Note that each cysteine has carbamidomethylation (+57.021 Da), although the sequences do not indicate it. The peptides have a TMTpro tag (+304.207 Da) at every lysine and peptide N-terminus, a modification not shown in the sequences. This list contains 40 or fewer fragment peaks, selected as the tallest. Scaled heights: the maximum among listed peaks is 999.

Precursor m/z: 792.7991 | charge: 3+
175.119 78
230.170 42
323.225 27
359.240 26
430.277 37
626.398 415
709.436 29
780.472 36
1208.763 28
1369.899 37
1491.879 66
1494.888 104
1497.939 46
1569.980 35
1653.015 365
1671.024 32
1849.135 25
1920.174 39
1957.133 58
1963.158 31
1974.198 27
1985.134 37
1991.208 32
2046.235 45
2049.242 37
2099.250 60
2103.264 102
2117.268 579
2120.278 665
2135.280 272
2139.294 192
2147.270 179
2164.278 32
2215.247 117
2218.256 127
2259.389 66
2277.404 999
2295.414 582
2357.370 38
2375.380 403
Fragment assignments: 175.119 y1, 359.240 y3, 430.277 y4, 626.398 y6, 709.436 y7-H3PO4, 780.472 y8-H3PO4, 1369.899 b4, 1569.980 b6, 1653.015 b7-H3PO4, 1849.135 b9-H3PO4, 1920.174 b10-H3PO4, 1991.208 b11-H3PO4
Putative IDs:
* KKAEEAT[+79.9663]PVAALR (confidence 99%)
Elemental formula: C84[13C]21H182N21[15N]6O31P
Error: -0.2 ppm
Explained intensity: 19%
Bonds covered: 6 of 12
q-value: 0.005

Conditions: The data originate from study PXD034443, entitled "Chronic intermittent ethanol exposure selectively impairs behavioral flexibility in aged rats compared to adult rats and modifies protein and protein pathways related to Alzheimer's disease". Sample source (organism): Rattus norvegicus. Sample conditions: material: hippocampus; time: aged (70 weeks old at start); tmt mix: ethanol gavage and water gavage rats; fraction: 7. For digestion, trypsin was used. Instrument for these spectra: Q Exactive HF.